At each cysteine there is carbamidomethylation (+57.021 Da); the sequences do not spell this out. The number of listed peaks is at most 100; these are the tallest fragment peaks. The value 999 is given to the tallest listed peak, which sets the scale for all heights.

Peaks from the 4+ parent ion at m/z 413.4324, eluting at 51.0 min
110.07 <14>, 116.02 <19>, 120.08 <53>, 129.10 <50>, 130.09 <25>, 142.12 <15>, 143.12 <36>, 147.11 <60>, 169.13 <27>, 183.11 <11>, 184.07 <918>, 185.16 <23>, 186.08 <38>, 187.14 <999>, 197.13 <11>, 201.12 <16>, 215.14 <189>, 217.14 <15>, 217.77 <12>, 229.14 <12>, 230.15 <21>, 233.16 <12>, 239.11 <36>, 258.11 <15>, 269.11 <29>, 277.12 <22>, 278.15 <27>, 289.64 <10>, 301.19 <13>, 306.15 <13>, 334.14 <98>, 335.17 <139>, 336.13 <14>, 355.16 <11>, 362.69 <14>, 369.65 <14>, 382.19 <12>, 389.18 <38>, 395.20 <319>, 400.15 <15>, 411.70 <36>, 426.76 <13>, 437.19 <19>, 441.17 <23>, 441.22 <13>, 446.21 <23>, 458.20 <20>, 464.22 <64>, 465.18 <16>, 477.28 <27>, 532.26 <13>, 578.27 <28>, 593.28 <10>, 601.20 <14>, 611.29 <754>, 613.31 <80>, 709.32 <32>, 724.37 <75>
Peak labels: imm(H) at 110.07; y1-H2O at 129.10; y1-NH3 at 130.09; y1 at 147.11; b2 at 239.11; y4++ at 289.64; y5++ at 355.16; y6++ at 411.70; b4 at 441.17; y3 at 441.22; y4 at 578.27; b5 at 601.20; y5 at 709.32
Proposed peptide: THSDCEVIMHMYK (90%)
Monoisotopic mass: 1649.7000 Da; Matched intensity: 8%; Cleavages seen: 8 of 12; Organism: Phaffia rhodozyma; Residues whose order the peaks leave open: T1-H2, S3-D4, E6-V7, M11-Y12

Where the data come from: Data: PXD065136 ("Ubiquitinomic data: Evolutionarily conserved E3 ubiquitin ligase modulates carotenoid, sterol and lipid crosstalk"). The sample is from Phaffia rhodozyma. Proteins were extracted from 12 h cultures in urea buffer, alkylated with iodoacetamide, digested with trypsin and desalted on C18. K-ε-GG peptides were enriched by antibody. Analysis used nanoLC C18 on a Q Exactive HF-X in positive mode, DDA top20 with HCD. Sample details: strain: CBS 6938; material: cells; time: 12 h culture; extract: K-ε-GG ubiquitin remnant peptide enrichment. Digest: trypsin. Fragmentation was carried out by HCD, with Q Exactive HF-X as the instrument.